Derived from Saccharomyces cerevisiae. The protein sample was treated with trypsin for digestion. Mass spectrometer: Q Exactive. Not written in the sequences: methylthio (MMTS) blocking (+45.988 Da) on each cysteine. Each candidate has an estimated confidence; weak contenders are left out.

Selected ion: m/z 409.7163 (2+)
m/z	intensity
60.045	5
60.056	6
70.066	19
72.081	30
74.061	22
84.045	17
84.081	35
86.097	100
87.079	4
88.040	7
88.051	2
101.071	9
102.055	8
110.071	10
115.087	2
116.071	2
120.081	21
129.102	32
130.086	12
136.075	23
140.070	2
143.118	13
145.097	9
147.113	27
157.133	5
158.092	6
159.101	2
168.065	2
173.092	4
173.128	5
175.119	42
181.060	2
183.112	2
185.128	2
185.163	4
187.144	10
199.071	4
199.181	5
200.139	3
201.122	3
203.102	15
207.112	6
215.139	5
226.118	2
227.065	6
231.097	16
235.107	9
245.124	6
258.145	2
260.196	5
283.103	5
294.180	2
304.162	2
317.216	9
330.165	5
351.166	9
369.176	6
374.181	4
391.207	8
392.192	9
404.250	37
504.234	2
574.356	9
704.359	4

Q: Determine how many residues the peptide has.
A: Residue count: 8.

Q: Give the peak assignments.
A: 60.045 imm(S), 84.045 imm(E-H2O), 84.081 imm(K-NH3), 86.097 imm(L/I), 88.040 imm(D), 102.055 a1, 129.102 y1-H2O, 130.086 y1-NH3, 147.113 y1, 227.065 b2-H2O, 258.145 internal-GIS, 260.196 y2, 317.216 y3, 404.250 y4, 574.356 y6

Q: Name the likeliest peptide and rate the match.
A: EDGISGLK, probability 0.99

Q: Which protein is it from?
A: Zinc finger protein GIS2 (GIS2, P53849), residues 110 to 117.

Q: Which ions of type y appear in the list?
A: y1, y2, y3, y4 and y6.

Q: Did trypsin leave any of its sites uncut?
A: None.

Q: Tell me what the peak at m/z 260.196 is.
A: You are looking at y2 at m/z 260.196, which corresponds to the last 2 residues (LK), charge 1+.